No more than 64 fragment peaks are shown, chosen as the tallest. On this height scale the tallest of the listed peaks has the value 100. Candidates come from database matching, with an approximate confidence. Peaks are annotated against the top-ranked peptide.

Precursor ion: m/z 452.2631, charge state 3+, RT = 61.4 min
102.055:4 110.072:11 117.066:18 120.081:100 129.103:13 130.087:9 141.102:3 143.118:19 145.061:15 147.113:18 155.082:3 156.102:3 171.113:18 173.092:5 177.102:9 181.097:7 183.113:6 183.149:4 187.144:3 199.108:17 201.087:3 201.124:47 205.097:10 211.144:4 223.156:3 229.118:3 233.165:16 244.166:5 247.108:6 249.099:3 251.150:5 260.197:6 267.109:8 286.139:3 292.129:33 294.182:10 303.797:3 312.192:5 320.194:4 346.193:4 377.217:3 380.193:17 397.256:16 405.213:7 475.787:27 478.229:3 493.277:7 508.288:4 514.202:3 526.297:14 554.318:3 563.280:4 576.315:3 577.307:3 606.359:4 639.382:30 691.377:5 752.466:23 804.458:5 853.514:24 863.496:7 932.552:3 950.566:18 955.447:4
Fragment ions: y1 (147.113), y2 (260.197), y3 (397.256), y4 (526.297), y5 (639.382), y5²⁺ (320.194), y6 (752.466), y7 (853.514), y8 (950.566), y8²⁺ (475.787), b2 (145.061), b3 (292.129), b4 (405.213), y1-H2O (129.103), y1-NH3 (130.087), y4-H2O (508.288), y8-H2O (932.552), a2 (117.066), a4 (377.217), int(PT-CO) (171.113), int(GF-CO) (177.102), int(PT-H2O) (181.097), int(LP-CO) (183.149), int(PT) (199.108), int(GF) (205.097), int(LP) (211.144), int(HL-CO) (223.156), int(EH-H2O) (249.099), int(HL) (251.150), int(EH) (267.109), int(LPT-H2O) (294.182), int(LPT) (312.192), int(IEH) (380.193), int(IIEH) (493.277), int(PTIIE) (554.318), int(PTIIEH) (691.377), imm E (102.055), imm H (110.072), imm F (120.081)
ID: SGFLPTIIEHLK
Confidence: secure
Molecular formula: C64H103N15O17 | Monoisotopic mass: 1353.7656 Da | Precursor error: +1.4 ppm | Matched intensity: 76% | Backbone bonds with an ion: 10 of 11 | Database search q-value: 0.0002 | Stretches of unproven order: S1-G2

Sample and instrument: Material from Actinia fragacea was analysed. Sample conditions: extract: SDT buffer protein extract, trypsin digest. The digestion used trypsin. Spectra were recorded on Q Exactive HF using HCD fragmentation.